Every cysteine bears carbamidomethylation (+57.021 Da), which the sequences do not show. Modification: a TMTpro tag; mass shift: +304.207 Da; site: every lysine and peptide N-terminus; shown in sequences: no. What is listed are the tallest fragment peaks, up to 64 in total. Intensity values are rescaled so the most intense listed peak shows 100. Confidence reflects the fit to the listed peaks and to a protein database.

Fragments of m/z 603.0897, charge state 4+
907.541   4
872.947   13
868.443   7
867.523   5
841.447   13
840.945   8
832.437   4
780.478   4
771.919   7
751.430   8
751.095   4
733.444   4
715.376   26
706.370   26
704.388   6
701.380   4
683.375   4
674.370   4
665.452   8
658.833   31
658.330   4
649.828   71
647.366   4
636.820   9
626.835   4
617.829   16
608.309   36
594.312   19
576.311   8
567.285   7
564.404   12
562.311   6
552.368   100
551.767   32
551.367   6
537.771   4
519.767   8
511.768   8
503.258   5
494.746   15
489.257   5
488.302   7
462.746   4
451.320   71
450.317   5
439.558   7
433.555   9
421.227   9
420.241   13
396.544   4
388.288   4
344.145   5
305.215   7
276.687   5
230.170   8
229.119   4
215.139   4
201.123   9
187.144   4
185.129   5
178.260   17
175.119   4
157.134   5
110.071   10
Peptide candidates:
#1 N[+0.9840]GGLGHM[+15.9949]NITLLSDITK (firm, 99%)
Modified residues: deamidation on N1 and oxidation on M7
Elemental formula: C92[13C]14H179N23[15N]4O33S
Calculated monoisotopic mass: 2408.3230 Da
Precursor mass error: +2.8 ppm
Backbone bonds with an ion: 14 of 16
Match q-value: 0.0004
Neutral mass: 2408.330 Da
Order not shown by the fragments: G2-L4
Assignments: {"y(1)": 451.320, "y(2)": 552.368, "y(2)^2": 276.687, "y(3)": 665.452, "y(4)": 780.478, "b(1)": 420.241, "b(4)": 647.366, "b(5)": 704.388, "b(6)": 841.447, "b(6)^2": 421.227, "b(7)^2": 494.746, "b(8)^2": 551.767, "b(9)^2": 608.309, "b(10)^2": 658.833, "b(11)^2": 715.376, "b(12)^2": 771.919, "b(14)^2": 872.947, "b(10)-18^2": 649.828, "b(11)-18^2": 706.370, "internal IT-28": 187.144, "internal LS": 201.123, "internal IT": 215.139, "internal DI": 229.119, "imm(H)": 110.071, "cleaved tag": 305.215}

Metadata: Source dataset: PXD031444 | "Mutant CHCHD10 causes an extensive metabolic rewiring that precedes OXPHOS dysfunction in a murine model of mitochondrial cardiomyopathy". Sample organism: Mus musculus. Experimental condition: material: heart. Digestion of the proteins employed trypsin. Fragmentation was carried out by HCD, with Orbitrap Fusion Lumos as the instrument.